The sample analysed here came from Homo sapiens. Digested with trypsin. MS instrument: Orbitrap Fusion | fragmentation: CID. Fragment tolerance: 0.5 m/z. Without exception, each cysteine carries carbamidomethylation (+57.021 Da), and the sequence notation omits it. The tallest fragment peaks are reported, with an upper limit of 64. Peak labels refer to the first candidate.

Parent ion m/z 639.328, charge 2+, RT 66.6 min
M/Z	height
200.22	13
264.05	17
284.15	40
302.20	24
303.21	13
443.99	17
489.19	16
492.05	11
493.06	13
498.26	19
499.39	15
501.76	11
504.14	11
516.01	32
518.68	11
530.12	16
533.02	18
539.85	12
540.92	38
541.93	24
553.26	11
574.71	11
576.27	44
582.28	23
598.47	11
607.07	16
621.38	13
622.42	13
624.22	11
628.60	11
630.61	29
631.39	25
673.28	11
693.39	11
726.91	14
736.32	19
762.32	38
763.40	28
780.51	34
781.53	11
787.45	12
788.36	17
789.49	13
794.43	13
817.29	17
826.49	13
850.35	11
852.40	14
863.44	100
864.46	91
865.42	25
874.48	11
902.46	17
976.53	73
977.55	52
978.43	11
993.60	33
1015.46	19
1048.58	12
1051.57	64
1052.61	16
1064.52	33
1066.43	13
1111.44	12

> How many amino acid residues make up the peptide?
Number of residues: 11.

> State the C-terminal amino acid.
R, arginine.

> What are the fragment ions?
y4 (489.19) | y5 (576.27) | y6 (762.32) | y7 (863.44) | y8 (976.53) | b3 (302.20) | b3-H2O (284.15) | b5-H2O (498.26) | b9-NH3 (1015.46) | prec-H2O^2 (630.61) | y8 iso1 (977.55)

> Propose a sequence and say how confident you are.
STIITWSENAR
Probability correct: 0.99

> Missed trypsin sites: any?
Zero missed sites.

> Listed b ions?
b3.